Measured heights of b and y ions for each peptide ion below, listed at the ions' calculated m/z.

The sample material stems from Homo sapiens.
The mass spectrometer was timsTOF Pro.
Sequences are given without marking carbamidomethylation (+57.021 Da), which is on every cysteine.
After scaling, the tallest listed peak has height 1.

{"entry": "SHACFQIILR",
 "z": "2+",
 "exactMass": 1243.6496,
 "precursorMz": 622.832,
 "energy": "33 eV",
 "ions": {"225.098": [0.645, "b2"],"288.203": [0.324, "y2"],"296.135": [1.000, "b3"],"401.287": [0.255, "y3"],"456.166": [0.718, "b4"],"514.371": [0.154, "y4"],"603.234": [0.290, "b5"],"642.430": [0.313, "y5"],"731.293": [0.232, "b6"],"789.498": [0.440, "y6"],"844.377": [0.166, "b7"],"949.529": [0.633, "y7"],"957.461": [0.262, "b8"],"1020.566": [0.753, "y8"]}}

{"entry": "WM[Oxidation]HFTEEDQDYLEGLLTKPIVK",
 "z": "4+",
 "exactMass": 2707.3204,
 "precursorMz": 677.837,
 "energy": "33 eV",
 "ions": {"246.181": [0.593, "y2"],"309.628": [0.500, "b4²⁺"],"334.122": [0.073, "b2"],"424.673": [0.507, "b6²⁺"],"456.318": [0.467, "y4"],"471.181": [0.460, "b3"],"484.829": [1.000, "y9²⁺"],"489.195": [0.513, "b7²⁺"],"546.708": [0.433, "b8²⁺"],"549.350": [0.640, "y10²⁺"],"584.413": [0.333, "y5"],"605.892": [0.633, "y11²⁺"],"618.249": [0.307, "b4"],"668.251": [0.593, "b10²⁺"],"685.461": [0.400, "y6"],"687.424": [0.373, "y12²⁺"],"719.297": [0.427, "b5"],"744.937": [0.247, "y13²⁺"],"749.783": [0.280, "b11²⁺"],"798.545": [0.353, "y7"],"808.967": [0.447, "y14²⁺"],"848.340": [0.267, "b6"],"866.480": [0.400, "y15²⁺"],"911.629": [0.073, "y8"],"968.650": [0.440, "y9"],"977.382": [0.367, "b7"],"1092.409": [0.193, "b8"],"1097.693": [0.353, "y10"],"1175.538": [0.407, "b19²⁺"],"1335.495": [0.313, "b10"]}}

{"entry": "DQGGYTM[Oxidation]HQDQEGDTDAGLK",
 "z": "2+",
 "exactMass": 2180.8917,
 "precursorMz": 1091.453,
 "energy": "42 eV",
 "ions": {"317.218": [0.641, "y3"],"388.255": [0.141, "y4"],"503.282": [0.564, "y5"],"604.330": [0.641, "y6"],"622.247": [1.000, "b6"],"769.282": [0.308, "b7"],"776.378": [0.923, "y8"],"905.421": [0.795, "y9"],"906.341": [0.333, "b8"],"1033.480": [0.782, "y10"],"1034.400": [0.346, "b9"],"1276.565": [0.282, "y12"],"1277.485": [0.128, "b11"],"1463.549": [0.500, "b13"],"1578.576": [0.718, "b14"]}}

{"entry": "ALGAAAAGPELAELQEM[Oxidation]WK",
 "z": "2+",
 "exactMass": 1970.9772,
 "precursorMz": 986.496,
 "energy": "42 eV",
 "ions": {"313.187": [0.408, "b4"],"333.192": [0.583, "y2"],"384.224": [0.658, "b5"],"455.261": [1.000, "b6"],"480.228": [0.292, "y3"],"526.298": [0.733, "b7"],"583.320": [0.583, "b8"],"609.270": [0.208, "y4"],"737.329": [0.442, "y5"],"809.415": [0.208, "b10"],"850.413": [0.183, "y6"],"922.499": [0.683, "b11"],"979.455": [0.342, "y7"],"993.536": [0.642, "b12"],"1050.492": [0.408, "y8"],"1122.579": [0.458, "b13"],"1163.577": [0.392, "y9"],"1363.722": [0.217, "b15"],"1389.672": [0.225, "y11"],"1446.693": [0.083, "y12"],"1517.730": [0.192, "y13"],"1588.768": [0.308, "y14"]}}

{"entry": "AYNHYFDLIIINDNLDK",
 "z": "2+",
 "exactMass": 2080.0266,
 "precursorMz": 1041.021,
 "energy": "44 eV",
 "ions": {"486.210": [1.000, "b4"],"649.273": [0.393, "b5"],"718.337": [0.536, "y6"],"796.341": [0.428, "b6"],"831.421": [0.774, "y7"],"911.368": [0.333, "b7"],"1024.452": [0.786, "b8"],"1170.673": [0.262, "y10"],"1363.704": [0.500, "b11"],"1432.768": [0.262, "y12"]}}

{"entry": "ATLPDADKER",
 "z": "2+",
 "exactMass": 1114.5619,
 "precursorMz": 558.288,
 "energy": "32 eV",
 "ions": {"304.162": [0.054, "y2"],"432.257": [0.417, "y3"],"547.283": [0.208, "y4"],"569.293": [0.021, "b6"],"618.321": [0.287, "y5"],"684.320": [0.050, "b7"],"733.348": [0.376, "y6"],"812.415": [0.032, "b8"],"830.400": [1.000, "y7"],"941.457": [0.041, "b9"],"943.484": [0.075, "y8"],"1044.532": [0.039, "y9"]}}

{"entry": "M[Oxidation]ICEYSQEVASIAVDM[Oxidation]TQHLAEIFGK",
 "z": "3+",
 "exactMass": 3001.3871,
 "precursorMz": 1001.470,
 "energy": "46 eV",
 "ions": {"204.134": [0.521, "y2"],"261.127": [0.569, "b2"],"351.203": [0.447, "y3"],"421.157": [0.528, "b3"],"464.287": [0.382, "y4"],"550.200": [0.398, "b4"],"593.329": [0.577, "y5"],"645.829": [0.699, "y11²⁺"],"664.366": [0.374, "y6"],"703.343": [0.561, "y12²⁺"],"713.263": [0.179, "b5"],"777.451": [0.911, "y7"],"788.395": [0.480, "y14²⁺"],"800.295": [0.089, "b6"],"888.453": [0.195, "y16²⁺"],"914.509": [0.374, "y8"],"923.972": [0.390, "y17²⁺"],"973.506": [0.618, "y18²⁺"],"1038.027": [0.471, "y19²⁺"],"1042.568": [0.390, "y9"],"1057.396": [0.358, "b8"],"1102.057": [0.374, "y20²⁺"],"1143.616": [0.447, "y10"],"1145.573": [0.708, "y21²⁺"],"1156.465": [0.195, "b9"],"1227.104": [0.089, "y22²⁺"],"1227.502": [0.236, "b10"],"1290.651": [0.081, "y11"],"1291.626": [0.455, "y23²⁺"],"1326.603": [0.618, "b23²⁺"],"1371.641": [1.000, "y24²⁺"],"1405.678": [0.382, "y12"],"1575.784": [0.106, "y14"]}}

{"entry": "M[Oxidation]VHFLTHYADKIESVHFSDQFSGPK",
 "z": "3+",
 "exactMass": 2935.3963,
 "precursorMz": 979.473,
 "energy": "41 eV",
 "ions": {"301.187": [0.784, "y3"],"384.170": [0.418, "b3"],"388.219": [0.164, "y4"],"644.323": [0.358, "b5"],"663.346": [0.366, "y6"],"668.320": [1.000, "y12²⁺"],"680.329": [0.373, "b11²⁺"],"732.841": [0.478, "y13²⁺"],"736.871": [0.403, "b12²⁺"],"844.909": [0.537, "b14²⁺"],"865.405": [0.075, "y8"],"894.443": [0.813, "b15²⁺"],"1036.507": [0.224, "b17²⁺"],"1149.532": [0.299, "y10"],"1203.590": [0.448, "y21²⁺"],"1231.556": [0.261, "b10"],"1275.099": [0.358, "b21²⁺"],"1345.654": [0.410, "y23²⁺"],"1464.675": [0.082, "y13"]}}

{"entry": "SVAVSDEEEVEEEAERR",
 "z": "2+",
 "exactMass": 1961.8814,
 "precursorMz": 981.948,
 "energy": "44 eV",
 "ions": {"331.220": [0.987, "y2"],"531.300": [0.273, "y4"],"660.342": [0.597, "y5"],"688.315": [1.000, "b7"],"817.357": [1.000, "b8"],"918.428": [0.325, "y7"],"946.400": [0.480, "b9"],"1017.496": [0.559, "y8"],"1045.468": [0.779, "b10"],"1174.511": [0.286, "b11"]}}